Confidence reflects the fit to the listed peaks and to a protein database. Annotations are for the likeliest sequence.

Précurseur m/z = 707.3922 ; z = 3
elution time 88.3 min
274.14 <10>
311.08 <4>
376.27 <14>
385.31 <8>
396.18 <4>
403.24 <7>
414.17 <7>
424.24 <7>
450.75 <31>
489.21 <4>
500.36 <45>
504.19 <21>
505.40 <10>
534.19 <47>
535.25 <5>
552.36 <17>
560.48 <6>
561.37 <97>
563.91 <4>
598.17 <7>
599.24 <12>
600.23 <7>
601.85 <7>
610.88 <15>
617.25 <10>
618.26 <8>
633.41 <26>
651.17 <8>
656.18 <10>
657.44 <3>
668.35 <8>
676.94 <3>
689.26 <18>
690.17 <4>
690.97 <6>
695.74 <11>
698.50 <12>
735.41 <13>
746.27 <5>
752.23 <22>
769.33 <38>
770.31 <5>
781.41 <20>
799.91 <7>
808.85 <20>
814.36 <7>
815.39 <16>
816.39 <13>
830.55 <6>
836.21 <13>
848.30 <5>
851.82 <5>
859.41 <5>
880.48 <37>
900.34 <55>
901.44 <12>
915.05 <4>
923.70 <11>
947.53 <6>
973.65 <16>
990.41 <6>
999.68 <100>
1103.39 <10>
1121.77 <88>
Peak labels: 999.68 = b_7, 561.37 = y_10++, 900.34 = b_6, 500.36 = b_7++, 769.33 = b_5, 880.48 = y_16-H2O++, 450.75 = b_6++, 504.19 = y_4, 808.85 = b_13++, 552.36 = y_10-H2O++, 973.65 = b_16++, 610.88 = y_11++, 735.41 = b_12++, 836.21 = y_7, 599.24 = b_9++, 901.44 = b_6 13C, 1103.39 = y_10-H2O, 274.14 = y_2, 656.18 = b_4, 385.31 = b_5++ or y_3-H2O, 651.17 = y_5, 403.24 = y_3, 799.91 = b_13-H2O++, 770.31 = b_5 13C, 859.41 = b_14++, 915.05 = b_15-H2O++
Leading candidate: (+229.16)-ILEALMVPTSQGFTEVR
Reliability: 99%
PTMs: a TMT 6/10/11-plex tag on the N-terminus; Elemental formula: C92[13C]4H159N22[15N]O28S; Calculated mass: 2119.1550 Da; Protein's organism: Homo sapiens; Precursor neutral mass: 2119.155 Da; Termini: one end was not made by the enzyme; Order not shown by the fragments: I1-A4, P8-T9, Q11-G12

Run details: The sample analysed here came from Homo sapiens. Digested with trypsin. Fragmented by CID. Low-resolution MS/MS; allow 0.5 m/z on fragment masses.